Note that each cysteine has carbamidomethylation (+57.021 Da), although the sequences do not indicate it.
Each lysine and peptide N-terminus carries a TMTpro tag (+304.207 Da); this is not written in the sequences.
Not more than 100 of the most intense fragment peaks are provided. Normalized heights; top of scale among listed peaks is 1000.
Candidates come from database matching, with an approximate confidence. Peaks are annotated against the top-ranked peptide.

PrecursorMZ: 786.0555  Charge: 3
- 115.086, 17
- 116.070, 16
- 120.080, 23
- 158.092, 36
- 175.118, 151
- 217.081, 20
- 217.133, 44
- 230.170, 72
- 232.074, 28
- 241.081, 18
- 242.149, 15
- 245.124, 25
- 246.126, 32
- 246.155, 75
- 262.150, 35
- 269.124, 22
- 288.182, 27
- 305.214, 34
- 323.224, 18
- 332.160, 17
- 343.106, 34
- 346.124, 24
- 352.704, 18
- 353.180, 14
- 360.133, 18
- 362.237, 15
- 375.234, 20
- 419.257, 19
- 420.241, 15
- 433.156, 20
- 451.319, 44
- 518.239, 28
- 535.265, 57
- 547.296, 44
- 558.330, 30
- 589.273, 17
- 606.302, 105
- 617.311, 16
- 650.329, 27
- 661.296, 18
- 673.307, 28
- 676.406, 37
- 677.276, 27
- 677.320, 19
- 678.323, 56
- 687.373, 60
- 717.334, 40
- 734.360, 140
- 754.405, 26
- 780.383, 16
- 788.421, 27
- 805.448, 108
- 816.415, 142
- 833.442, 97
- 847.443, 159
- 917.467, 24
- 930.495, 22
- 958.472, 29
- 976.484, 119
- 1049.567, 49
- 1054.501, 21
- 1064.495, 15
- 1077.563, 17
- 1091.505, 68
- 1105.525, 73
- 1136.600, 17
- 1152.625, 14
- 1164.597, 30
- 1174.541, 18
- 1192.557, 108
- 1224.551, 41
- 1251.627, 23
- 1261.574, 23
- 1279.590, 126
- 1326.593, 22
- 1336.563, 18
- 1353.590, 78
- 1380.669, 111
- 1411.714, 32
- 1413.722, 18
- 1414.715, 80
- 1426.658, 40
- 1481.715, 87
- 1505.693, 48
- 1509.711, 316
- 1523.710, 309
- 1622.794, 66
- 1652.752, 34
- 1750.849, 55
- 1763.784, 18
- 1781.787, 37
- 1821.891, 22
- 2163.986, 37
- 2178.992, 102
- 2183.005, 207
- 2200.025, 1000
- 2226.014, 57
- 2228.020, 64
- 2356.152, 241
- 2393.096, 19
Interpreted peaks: 120.080 is F immonium, 158.092 is y1-NH3, 175.118 is y1, 217.081 is internal SE, 232.074 is internal AC, 242.149 is internal IQ, 245.124 is y2-NH3, 262.150 is y2, 288.182 is b2++, 305.214 is cleaved tag, 332.160 is internal PFS, 346.124 is internal SEE, 352.704 is b3++, 360.133 is internal QAC, 375.234 is y3, 419.257 is b1, 433.156 is internal SSEE, 518.239 is y4-NH3, 535.265 is y4, 558.330 is b2-NH3, 589.273 is y5-NH3, 606.302 is y5, 617.311 is b8-H2O++, 676.406 is a3, 677.276 is internal PFSSEE, 687.373 is b3-NH3, 717.334 is y6-NH3, 734.360 is y6, 780.383 is precursor-NH3+++, 805.448 is a4, 816.415 is b4-NH3, 833.442 is b4, 847.443 is y7, 930.495 is b5, 958.472 is y8-H2O, 976.484 is y8, 1049.567 is a6, 1077.563 is b6, 1105.525 is y9, 1136.600 is a7, 1164.597 is b7, 1174.541 is y10-H2O, 1192.557 is y10, 1251.627 is b8, 1261.574 is y11-H2O, 1279.590 is y11, 1380.669 is b9, 1426.658 is y12, 1481.715 is a10, 1505.693 is y13-H2O, 1509.711 is b10, 1523.710 is y13, 1622.794 is b11, 1652.752 is y14, 1750.849 is b12, 1763.784 is y15-H2O, 1781.787 is y15, 1821.891 is b13, 2356.152 is precursor
Plausible peptides:
1. NREEPFSSEEIQACLSR - 0.99
Modified residues: only the fixed ones | Chemical formula: C92[13C]7H159N27[15N]2O35S | Calculated monoisotopic mass: 2355.1450 Da | Intensity explained: 58% | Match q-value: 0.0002 | Taxon: Mus musculus | Neutral mass: 2355.145 Da

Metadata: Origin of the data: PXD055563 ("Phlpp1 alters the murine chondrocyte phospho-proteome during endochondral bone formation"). Sampled organism(s): Mus musculus. Sample conditions: material: chondrocytes; extract: total protein (unenriched); fraction: 03. Proteins were proteolysed with trypsin. Tandem mass spectra were obtained on Orbitrap Fusion Lumos.